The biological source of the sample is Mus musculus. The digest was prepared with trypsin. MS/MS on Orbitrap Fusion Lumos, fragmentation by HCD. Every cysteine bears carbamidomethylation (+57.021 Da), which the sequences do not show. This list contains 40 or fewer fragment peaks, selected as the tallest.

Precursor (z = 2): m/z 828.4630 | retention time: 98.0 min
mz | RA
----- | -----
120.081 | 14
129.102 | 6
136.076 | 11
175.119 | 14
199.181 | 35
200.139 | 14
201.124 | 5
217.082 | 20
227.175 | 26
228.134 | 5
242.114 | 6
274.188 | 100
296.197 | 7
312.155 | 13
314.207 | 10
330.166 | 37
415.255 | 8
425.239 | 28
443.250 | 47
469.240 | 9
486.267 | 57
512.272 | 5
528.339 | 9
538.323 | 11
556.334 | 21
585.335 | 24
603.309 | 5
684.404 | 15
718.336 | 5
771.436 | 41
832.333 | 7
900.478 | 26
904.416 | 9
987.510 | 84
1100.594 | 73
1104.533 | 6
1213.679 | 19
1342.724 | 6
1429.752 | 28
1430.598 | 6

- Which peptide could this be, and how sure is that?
  LISEILSESVVPDVR
Reliability: very high
Runners-up: -

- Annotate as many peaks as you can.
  {"y1": 175.119, "a2": 199.181, "internal IS": 201.124, "internal SE": 217.082, "b2": 227.175, "y2": 274.188, "b3-H2O": 296.197, "internal VPD": 312.155, "b3": 314.207, "internal ISE": 330.166, "a4": 415.255, "b4-H2O": 425.239, "b4": 443.250, "y4-NH3": 469.240, "y4": 486.267, "a5": 528.339, "b5-H2O": 538.323, "b5": 556.334, "y5": 585.335, "y6": 684.404, "y7": 771.436, "y8": 900.478, "y9": 987.510, "y10": 1100.594, "y11": 1213.679, "y12": 1342.724, "y13": 1429.752}

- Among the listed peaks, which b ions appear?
  b2, b3, b4 and b5.